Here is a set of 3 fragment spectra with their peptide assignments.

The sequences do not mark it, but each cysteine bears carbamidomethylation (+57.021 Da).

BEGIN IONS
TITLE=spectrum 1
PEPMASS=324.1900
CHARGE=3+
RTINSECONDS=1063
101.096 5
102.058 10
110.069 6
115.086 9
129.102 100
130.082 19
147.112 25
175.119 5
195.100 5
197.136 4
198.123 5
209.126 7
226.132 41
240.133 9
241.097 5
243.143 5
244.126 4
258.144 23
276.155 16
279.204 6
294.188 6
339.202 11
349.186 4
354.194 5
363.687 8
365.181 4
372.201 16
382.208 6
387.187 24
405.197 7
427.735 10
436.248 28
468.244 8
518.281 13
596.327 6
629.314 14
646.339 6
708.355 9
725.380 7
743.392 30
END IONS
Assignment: VKPQLEEK, 99%
Peaks accounted for: 147.112: y1, 276.155: y2, 405.197: y3, 518.281: y4, 646.339: y5, 743.392: y6, 372.201: y6^2, 436.248: y7^2, 129.102: y1-H2O, 258.144: y2-H2O, 387.187: y3-H2O, 629.314: y5-NH3, 725.380: y6-H2O, 363.687: y6-NH3^2, 427.735: y7-NH3^2, 339.202: b6-H2O^2, 468.244: int(PQLE)

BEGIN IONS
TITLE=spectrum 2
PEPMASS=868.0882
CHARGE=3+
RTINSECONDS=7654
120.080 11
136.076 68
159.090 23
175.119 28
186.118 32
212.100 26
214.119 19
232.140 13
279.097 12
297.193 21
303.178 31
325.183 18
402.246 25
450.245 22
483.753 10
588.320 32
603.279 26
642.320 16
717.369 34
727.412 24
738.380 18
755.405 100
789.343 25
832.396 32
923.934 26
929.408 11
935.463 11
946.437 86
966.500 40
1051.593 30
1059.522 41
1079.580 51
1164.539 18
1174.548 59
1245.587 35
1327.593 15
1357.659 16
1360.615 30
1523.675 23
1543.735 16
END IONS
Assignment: EENRIIPGGIYDADLNDEWVQR, 99%
Peaks accounted for: 175.119: y1, 303.178: y2, 402.246: y3, 588.320: y4, 717.369: y5, 832.396: y6, 946.437: y7, 1059.522: y8, 1174.548: y9, 1245.587: y10, 1360.615: y11, 1523.675: y12, 642.320: b5, 755.405: b6, 966.500: b9, 483.753: b9^2, 1079.580: b10, 1543.735: b14, 929.408: y7-NH3, 738.380: b6-NH3, 727.412: a6, 1051.593: a10, 279.097: int(YD), 603.279: int(PGGIYD), 136.076: imm Y, 159.090: imm W

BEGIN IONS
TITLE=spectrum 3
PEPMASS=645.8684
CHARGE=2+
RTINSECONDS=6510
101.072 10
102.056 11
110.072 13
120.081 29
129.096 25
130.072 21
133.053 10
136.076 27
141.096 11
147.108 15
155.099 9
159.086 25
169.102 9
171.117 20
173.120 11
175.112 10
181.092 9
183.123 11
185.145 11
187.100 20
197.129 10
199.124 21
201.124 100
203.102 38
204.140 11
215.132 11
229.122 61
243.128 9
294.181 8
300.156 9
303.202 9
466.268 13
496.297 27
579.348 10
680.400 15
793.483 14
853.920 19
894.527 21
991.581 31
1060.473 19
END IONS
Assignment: DIAPTLTLYVGK, 99%
Peaks accounted for: 303.202: y3, 466.268: y4, 579.348: y5, 680.400: y6, 793.483: y7, 894.527: y8, 991.581: y9, 496.297: y9^2, 229.122: b2, 300.156: b3, 201.124: a2, 136.076: imm Y

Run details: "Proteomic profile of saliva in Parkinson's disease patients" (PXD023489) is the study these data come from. Derived from Homo sapiens. The study asks whether the salivary proteome differs between Parkinson's disease patients and age- and sex-matched healthy controls, as a potential source of biomarkers. Saliva from 24 patients and 15 controls was analysed by label-free LC-MS/MS, and upstream regulators were predicted. Sample conditions: material: saliva. The sample was digested using trypsin. Spectrometer: Q Exactive.